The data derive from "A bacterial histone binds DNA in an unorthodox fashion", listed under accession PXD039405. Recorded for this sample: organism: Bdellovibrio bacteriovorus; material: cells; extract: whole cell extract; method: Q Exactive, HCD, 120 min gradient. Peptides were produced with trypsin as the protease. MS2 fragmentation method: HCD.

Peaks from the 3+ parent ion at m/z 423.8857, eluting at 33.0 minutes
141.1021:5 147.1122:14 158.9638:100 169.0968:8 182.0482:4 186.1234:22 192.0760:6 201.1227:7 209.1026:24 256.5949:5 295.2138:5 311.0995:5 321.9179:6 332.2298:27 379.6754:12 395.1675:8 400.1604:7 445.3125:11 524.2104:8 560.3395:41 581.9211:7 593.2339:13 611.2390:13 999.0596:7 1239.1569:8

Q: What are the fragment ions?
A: 147.1122 y1; 332.2298 y2; 445.3125 y3; 560.3395 y4; 209.1026 b2; 395.1675 b4; 524.2104 b5; 611.2390 b6; 593.2339 b6-H2O

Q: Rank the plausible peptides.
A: AHEGESVDIK[+57.0215]K 85%

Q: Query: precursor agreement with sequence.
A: m/z calculated: 423.8860. Resulting error: -0.6 ppm.